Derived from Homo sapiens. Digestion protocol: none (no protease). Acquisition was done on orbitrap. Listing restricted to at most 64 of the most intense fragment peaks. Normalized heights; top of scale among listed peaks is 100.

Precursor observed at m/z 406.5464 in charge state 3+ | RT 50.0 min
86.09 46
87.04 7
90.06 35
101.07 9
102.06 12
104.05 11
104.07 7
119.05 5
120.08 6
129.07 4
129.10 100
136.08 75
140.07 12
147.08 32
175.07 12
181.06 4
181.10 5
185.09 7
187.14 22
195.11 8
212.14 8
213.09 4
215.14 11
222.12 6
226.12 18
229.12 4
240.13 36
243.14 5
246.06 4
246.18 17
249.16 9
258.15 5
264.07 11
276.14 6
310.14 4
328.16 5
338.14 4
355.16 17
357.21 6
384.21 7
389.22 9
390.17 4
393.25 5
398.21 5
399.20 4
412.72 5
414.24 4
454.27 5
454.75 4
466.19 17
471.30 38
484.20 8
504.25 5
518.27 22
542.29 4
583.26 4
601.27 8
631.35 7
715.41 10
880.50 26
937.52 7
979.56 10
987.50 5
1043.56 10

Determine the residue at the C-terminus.
Alanine (A).

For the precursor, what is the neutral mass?
Multiplying (m/z − 1.00728) by 3 gives a neutral mass of 1216.617 Da.

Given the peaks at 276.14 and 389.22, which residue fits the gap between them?
The difference is 113.08, which corresponds to leucine or isoleucine (L/I), residue mass 113.08.

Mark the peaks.
90.06: y1 +A | 147.08: y2 +G | 310.14: y3 +Y | 276.14: b2 +KM[+15.9949] | 389.22: b3 +L | 195.11: b3++ | 504.25: b4 +D | 398.21: b6++ +KY | 454.75: b7++ +I | 129.07: y2-H2O | 212.14: b2-CH4SO | 357.21: internal-LDK | 86.09: imm L/I | 104.05: imm M | 136.08: imm Y

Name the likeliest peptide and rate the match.
KM[+15.9949]LDKYIYGA
ID confidence: very strong, 99%

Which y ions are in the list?
y1, y2 and y3.